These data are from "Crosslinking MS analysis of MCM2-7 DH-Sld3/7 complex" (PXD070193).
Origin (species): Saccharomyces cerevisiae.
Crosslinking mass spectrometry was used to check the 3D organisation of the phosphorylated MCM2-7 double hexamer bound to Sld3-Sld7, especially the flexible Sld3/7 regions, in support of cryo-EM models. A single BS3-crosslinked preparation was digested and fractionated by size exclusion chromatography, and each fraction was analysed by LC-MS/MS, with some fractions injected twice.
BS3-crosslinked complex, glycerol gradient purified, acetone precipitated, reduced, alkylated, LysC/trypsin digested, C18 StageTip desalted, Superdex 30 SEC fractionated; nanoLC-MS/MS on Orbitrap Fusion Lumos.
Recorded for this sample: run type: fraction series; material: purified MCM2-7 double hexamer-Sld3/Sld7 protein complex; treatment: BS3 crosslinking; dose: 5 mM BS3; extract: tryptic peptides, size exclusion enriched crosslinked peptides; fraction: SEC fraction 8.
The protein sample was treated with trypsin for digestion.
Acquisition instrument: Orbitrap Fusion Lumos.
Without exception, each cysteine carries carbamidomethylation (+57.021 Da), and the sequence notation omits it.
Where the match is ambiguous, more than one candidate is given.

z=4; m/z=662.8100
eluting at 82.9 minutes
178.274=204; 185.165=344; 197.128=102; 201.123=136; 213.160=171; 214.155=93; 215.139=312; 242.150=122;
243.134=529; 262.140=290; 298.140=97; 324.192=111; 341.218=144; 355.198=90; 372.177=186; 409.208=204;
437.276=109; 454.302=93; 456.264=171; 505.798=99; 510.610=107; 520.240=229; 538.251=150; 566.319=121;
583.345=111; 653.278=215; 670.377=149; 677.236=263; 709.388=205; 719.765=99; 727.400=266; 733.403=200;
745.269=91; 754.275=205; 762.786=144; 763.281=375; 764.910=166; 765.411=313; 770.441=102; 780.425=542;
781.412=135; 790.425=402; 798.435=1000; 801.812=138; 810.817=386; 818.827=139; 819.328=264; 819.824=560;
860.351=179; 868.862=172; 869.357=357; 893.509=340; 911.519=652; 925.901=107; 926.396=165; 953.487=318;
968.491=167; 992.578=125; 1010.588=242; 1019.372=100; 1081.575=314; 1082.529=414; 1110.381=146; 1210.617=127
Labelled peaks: 185.165 (int LV-CO) | 201.123 (int LS) | 213.160 (int LV) | 214.155 (a2) | 215.139 (int LE-CO) | 242.150 (b2) | 243.134 (int LE) | 262.140 (y2) | 324.192 (b3-NH3) | 341.218 (b3) | 409.208 (y3) | 437.276 (b4-NH3) | 454.302 (b4) | 520.240 (y4-H2O) | 538.251 (y4) | 566.319 (b5-NH3) | 583.345 (b5) | 670.377 (b6) | 677.236 (y5) | 709.388 (b7-H2O) | 719.765 (y12^2) | 727.400 (b7) | 754.275 (y13-H2O^2) | 763.281 (y13^2) | 770.441 (a8) | 780.425 (b8-H2O) | 781.412 (b8-NH3) | 798.435 (b8) | 810.817 (y14-H2O^2) | 819.824 (y14^2) | 860.351 (y15-H2O^2) | 869.357 (y15^2) | 893.509 (b9-H2O) | 911.519 (b9) | 925.901 (y16^2) | 926.396 (y16^2 13C) | 992.578 (b10-H2O) | 1010.588 (b10) | 1110.381 (y8)
Best hit: QLVLESGALVLSDGGVCCIDEFDK plus an aluminium ion in place of three protons (+23.958 Da), site not determined 0.90